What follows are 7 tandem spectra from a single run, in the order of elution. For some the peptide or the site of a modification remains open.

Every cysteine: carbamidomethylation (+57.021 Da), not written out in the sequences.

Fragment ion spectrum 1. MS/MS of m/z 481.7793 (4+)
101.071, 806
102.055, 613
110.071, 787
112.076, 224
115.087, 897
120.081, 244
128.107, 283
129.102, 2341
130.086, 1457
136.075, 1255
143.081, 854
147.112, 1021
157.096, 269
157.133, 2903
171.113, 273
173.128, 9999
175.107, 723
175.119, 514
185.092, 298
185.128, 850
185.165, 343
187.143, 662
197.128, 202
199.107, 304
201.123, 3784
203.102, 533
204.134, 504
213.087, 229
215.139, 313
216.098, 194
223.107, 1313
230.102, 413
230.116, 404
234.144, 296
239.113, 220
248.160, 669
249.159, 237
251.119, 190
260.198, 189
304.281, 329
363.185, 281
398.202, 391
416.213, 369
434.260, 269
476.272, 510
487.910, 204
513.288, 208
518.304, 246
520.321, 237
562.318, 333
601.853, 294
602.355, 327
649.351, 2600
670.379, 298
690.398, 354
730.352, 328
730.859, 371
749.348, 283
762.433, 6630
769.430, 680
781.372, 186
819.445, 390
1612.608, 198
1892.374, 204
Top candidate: SISLAIGLFFLM[+15.9949]DVLLR [0.35]
Measured neutral mass: 1923.088 Da
Ion assignments: y1 +R (175.119) | y6 (762.433) | y11²⁺ (670.379) | b2 +SI (201.123) | a2 (173.128) | imm(F) (120.081)

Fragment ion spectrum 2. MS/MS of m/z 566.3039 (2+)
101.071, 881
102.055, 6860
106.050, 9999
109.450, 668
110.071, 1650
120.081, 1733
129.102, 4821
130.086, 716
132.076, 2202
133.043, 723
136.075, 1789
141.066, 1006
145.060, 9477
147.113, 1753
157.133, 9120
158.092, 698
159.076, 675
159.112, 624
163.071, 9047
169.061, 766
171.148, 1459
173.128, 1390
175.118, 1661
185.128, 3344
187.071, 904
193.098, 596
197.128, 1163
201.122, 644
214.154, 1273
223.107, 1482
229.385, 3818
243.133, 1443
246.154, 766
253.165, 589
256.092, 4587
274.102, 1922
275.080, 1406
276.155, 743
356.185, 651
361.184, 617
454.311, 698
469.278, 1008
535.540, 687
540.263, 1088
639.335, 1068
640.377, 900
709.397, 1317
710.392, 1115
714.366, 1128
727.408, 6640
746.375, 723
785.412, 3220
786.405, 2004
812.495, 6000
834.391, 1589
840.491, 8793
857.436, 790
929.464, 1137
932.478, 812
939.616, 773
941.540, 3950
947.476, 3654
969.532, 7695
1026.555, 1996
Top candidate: AIIREGSLEGS [0.99]
Mass error: +0.1 ppm
Measured neutral mass: 1130.593 Da
Order not shown by the fragments: A1-I2, E5-G6
Ion assignments: y1 +S (106.050) | y2 +G (163.071) | y8 (834.391) | y9 +I (947.476) | b2 +AI (185.128) | b4 +IR (454.311) | b6 +EG (640.377) | b7 +S (727.408) | b8 +L (840.491) | b9 +E (969.532) | b10 +G (1026.555) | y2-H2O (145.060) | y3-H2O (274.102) | y9-H2O (929.464) | b7-H2O (709.397) | a2 (157.133) | a8 (812.495) | a9 (941.540) | EG-CO internal (159.076) | EG-H2O internal (169.061) | SL-CO internal (173.128) | EG internal (187.071) | SL internal (201.122) | LE internal (243.133) | imm(E) (102.055)

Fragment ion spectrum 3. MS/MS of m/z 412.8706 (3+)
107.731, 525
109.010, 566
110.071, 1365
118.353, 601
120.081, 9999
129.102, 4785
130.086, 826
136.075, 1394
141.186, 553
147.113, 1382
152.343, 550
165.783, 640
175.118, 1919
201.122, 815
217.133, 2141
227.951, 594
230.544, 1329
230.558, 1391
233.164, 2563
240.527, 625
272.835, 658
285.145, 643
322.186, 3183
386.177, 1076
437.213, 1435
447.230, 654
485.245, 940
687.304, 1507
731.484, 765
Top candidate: NRDVSDLDFR [0.99]
Mass error: +0.4 ppm
Measured neutral mass: 1235.590 Da
Order not shown by the fragments: N1-D3, S5-D6
Ion assignments: y1 +R (175.118) | y2 +F (322.186) | y3 +D (437.213) | b3 +NRD (386.177) | b4 +V (485.245) | b6 +SD (687.304) | imm(F) (120.081)

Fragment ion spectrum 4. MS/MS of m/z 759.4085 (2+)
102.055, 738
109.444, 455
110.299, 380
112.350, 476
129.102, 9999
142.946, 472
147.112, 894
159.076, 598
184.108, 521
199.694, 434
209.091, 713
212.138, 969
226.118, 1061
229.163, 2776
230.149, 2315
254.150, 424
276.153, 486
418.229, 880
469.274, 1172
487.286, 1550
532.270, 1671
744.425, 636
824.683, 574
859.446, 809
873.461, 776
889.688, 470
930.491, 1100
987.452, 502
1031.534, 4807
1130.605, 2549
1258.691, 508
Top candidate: SATKVTADVINAAEK [0.99]
Mass error: -4.8 ppm
Measured neutral mass: 1516.802 Da
Order not shown by the fragments: S1-A2
Ion assignments: y1 +K (147.112) | y2 +E (276.153) | y4 +AA (418.229) | y5 +N (532.270) | y7 +VI (744.425) | y8 +D (859.446) | y9 +A (930.491) | y10 +T (1031.534) | y11 +V (1130.605) | y12 +K (1258.691) | b2 +SA (159.076) | b5 +TKV (487.286) | b9 (873.461) | y1-H2O (129.102) | b5-H2O (469.274) | TK-H2O internal (212.138) | TK internal (230.149) | imm(E) (102.055)

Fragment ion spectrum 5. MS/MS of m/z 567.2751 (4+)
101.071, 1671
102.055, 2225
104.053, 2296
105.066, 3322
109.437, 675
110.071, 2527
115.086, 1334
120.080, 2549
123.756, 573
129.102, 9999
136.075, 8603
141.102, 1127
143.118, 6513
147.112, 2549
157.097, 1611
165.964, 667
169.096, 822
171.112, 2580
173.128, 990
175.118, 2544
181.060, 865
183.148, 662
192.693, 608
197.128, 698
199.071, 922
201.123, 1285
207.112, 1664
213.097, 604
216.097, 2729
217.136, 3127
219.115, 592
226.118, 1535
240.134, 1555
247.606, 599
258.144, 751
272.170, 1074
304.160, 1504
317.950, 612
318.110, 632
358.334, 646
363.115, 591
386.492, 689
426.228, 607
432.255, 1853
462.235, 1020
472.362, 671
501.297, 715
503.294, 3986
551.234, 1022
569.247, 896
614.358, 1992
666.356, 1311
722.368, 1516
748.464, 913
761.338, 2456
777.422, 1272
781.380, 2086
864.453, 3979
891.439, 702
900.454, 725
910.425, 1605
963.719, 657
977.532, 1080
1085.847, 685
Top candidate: SQEKPREIMDAAEDYAKER [0.90]
Mass error: +0.8 ppm
Measured neutral mass: 2265.071 Da
Order not shown by the fragments: S1-Q2, E3-A12
Ion assignments: y1 +R (175.118) | y2 +E (304.160) | y3 +K (432.255) | y4 +A (503.294) | y5 +Y (666.356) | y6 +D (781.380) | y7 +E (910.425) | b2 +SQ (216.097) | b2-NH3 (199.071) | MDA internal (318.110) | imm(Q) (101.071) | imm(E) (102.055) | imm(M) (104.053) | imm(Y) (136.075)

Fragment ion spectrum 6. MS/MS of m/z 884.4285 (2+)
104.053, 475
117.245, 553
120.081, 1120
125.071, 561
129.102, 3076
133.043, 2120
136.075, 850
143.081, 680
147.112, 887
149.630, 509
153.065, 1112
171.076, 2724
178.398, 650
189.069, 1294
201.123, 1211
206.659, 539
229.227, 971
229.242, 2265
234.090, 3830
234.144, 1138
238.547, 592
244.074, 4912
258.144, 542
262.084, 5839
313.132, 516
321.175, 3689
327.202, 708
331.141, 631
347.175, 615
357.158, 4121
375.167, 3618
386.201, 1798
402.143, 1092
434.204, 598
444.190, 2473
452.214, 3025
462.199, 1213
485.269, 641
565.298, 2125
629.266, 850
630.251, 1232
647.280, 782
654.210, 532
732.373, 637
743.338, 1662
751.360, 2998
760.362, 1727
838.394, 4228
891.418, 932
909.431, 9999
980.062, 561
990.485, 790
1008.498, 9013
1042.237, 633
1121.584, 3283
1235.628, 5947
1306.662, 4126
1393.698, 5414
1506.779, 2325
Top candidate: CTLSANLVASGELMSSK [0.90]
Mass error: -6.7 ppm
Measured neutral mass: 1766.842 Da
Order not shown by the fragments: C1-T2, G11-E12
Ion assignments: y1 +K (147.112) | y2 +S (234.144) | y3 +S (321.175) | y4 +M (452.214) | y5 +L (565.298) | y7 +GE (751.360) | y8 +S (838.394) | y9 +A (909.431) | y10 +V (1008.498) | y11 +L (1121.584) | y12 +N (1235.628) | y13 +A (1306.662) | y14 +S (1393.698) | y15 +L (1506.779) | b2 +CT (262.084) | b3 +L (375.167) | b4 +S (462.199) | b6 +AN (647.280) | b7 +L (760.362) | y1-H2O (129.102) | y4-H2O (434.204) | y9-H2O (891.418) | y10-H2O (990.485) | b2-H2O (244.074) | b3-H2O (357.158) | b4-H2O (444.190) | b6-H2O (629.266) | b6-NH3 (630.251) | b7-NH3 (743.338) | a1 (133.043) | a2 (234.090) | a3 (347.175) | LS internal (201.123) | VAS internal (258.144) | NLV internal (327.202) | LSAN internal (386.201) | imm(M) (104.053)

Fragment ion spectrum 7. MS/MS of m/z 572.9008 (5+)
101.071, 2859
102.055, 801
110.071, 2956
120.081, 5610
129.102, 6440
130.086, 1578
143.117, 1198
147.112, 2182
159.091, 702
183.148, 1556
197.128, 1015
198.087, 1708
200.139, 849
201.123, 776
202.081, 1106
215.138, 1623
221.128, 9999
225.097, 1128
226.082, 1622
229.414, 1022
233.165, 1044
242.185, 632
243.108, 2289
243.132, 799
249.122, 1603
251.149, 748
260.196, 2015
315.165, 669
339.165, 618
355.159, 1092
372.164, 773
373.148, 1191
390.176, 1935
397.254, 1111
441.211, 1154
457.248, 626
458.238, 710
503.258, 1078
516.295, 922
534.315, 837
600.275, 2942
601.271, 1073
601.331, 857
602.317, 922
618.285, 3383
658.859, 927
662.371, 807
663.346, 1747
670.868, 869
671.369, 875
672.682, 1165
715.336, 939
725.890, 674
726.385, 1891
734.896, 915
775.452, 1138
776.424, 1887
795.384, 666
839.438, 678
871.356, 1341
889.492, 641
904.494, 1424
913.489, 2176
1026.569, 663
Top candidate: QNFIDPLQNLCEKDLKEIQHHLK [0.99]
Mass error: -0.9 ppm
Measured neutral mass: 2859.468 Da
Order not shown by the fragments: Q1-N2, L7-L10, C11-K16
Ion assignments: y1 +K (147.112) | y2 +L (260.196) | y3 +H (397.254) | y4 +H (534.315) | y5 +Q (662.371) | y6 +I (775.452) | y7 +E (904.494) | y13²⁺ (839.438) | b2 +QN (243.108) | b3 +F (390.176) | b4 +I (503.258) | b5 +D (618.285) | b6 +P (715.336) | y1-H2O (129.102) | y1-NH3 (130.086) | y2-H2O (242.185) | b2-H2O (225.097) | b2-NH3 (226.082) | b3-H2O (372.164) | b3-NH3 (373.148) | b5-H2O (600.275) | a1 (101.071) | EI-CO internal (215.138) | EI internal (243.132) | HL internal (251.149) | imm(E) (102.055) | imm(H) (110.071) | imm(F) (120.081)

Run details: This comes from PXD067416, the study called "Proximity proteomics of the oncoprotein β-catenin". The sample was prepared from Homo sapiens. Conditions of this sample: strain: HEK293T; material: cells, streptavidin pull-down of biotinylated proteins; treatment: biotin; dose: 500 µM biotin; time: 3 h biotin labelling; medium: DMEM with 10% fetal bovine serum. The protease here was trypsin. Instrument and fragmentation method: LTQ Orbitrap Velos, HCD.